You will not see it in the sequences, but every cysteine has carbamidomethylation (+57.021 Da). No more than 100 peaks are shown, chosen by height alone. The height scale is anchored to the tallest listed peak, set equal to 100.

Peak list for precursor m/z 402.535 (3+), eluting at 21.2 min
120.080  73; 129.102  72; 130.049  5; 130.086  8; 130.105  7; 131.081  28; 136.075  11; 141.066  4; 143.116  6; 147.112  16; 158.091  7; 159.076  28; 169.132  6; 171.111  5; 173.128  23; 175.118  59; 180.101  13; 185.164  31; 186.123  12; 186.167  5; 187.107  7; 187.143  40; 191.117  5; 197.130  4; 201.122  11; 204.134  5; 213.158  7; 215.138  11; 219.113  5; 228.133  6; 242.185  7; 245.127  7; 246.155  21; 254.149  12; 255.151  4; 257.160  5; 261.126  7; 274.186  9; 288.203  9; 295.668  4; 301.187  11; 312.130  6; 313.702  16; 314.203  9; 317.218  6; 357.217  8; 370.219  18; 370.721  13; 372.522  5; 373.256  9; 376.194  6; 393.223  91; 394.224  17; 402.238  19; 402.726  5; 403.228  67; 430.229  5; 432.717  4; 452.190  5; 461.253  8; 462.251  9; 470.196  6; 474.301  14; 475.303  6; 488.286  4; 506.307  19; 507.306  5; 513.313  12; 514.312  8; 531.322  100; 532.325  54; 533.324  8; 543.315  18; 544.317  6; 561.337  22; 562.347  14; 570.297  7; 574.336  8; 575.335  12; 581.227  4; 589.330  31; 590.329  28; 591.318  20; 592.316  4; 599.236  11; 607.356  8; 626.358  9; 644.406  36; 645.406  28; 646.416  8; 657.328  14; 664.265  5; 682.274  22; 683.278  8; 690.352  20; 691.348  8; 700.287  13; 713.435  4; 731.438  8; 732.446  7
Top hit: SSHGTETLFAR (firm, 99%)
PTMs: none
Molecular formula: C51H80N16O18
Share of listed intensity explained: 25%
Cleavages seen: 7 of 10
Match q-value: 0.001
Organism: Caenorhabditis elegans
Peak labels:
* 120.080 = imm. F
* 158.091 = y1-17
* 175.118 = y1
* 246.155 = y2
* 295.668 = y5-17(2+)
* 312.130 = b3
* 376.194 = y3-17
* 393.223 = y3
* 394.224 = y3 isotope
* 452.190 = b5-18
* 470.196 = b5
* 506.307 = y4
* 507.306 = y4 isotope
* 581.227 = b6-18
* 599.236 = b6
* 607.356 = y5
* 682.274 = b7-18
* 683.278 = b7-18 isotope
* 700.287 = b7

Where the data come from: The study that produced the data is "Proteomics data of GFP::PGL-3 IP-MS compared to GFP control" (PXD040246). Sample source (organism): Caenorhabditis elegans. Immunoprecipitation-mass spectrometry was used to identify protein components of PGL granules in heat-stressed Caenorhabditis elegans embryos. GFP::PGL-3 was pulled down with GFP-Trap beads from extracts of embryos grown at 26 °C and compared with a GFP-only control pull-down. Proteins were subjected to digestion with trypsin. The instrument in this experiment was Orbitrap Exploris 480; ions were fragmented by HCD.